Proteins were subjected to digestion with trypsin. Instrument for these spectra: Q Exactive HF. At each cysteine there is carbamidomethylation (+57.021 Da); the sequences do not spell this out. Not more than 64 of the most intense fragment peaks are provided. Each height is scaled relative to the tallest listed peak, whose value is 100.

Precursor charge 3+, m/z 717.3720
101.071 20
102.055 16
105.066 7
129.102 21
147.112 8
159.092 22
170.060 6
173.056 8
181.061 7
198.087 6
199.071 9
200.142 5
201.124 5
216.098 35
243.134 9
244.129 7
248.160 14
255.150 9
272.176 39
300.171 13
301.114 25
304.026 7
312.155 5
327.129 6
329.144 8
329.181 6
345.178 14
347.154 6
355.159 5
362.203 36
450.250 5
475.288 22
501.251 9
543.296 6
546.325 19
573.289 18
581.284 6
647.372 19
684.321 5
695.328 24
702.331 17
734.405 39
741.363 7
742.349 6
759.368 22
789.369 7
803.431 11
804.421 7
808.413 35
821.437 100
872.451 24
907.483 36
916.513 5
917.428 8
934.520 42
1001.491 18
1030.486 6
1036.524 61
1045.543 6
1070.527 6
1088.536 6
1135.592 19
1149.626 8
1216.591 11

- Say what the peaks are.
  147.11 is y1+, 248.16 is y2+, 362.20 is y3+, 475.29 is y4+, 546.33 is y5+, 647.37 is y6+, 734.41 is y7+, 821.44 is y8+, 934.52 is y9+, 300.17 is b2+, 543.30 is b4+, 759.37 is b6+, 872.45 is b7+, 1001.49 is b8+, 501.25 is b8++, 1088.54 is b9+, 1216.59 is b10+, 129.10 is y1-H2O+, 345.18 is y3-NH3+, 803.43 is y8-H2O+, 916.51 is y9-H2O+, 1045.54 is y10-NH3+, 741.36 is b6-H2O+, 272.18 is a2+, 198.09 is internal SQ-H2O, 201.12 is internal LS, 216.10 is internal SQ, 243.13 is internal EL, 244.13 is internal KD, 329.18 is internal SQL, 347.15 is internal SSTA, 101.07 is imm Q, 102.06 is imm E, 159.09 is imm W

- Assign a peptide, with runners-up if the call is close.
  WIKDSELESQLSSTALNTK
Match probability: 0.99
Close rivals: none found
Likely co-fragmented peptide: GDQVEVINMQFR [z=2] - 173.06 is b2+, 301.11 is b3+, 450.25 is y3+, 581.28 is y4+, 695.33 is y5+, 808.41 is y6+, 907.48 is y7+, 1036.52 is y8+, 1135.59 is y9+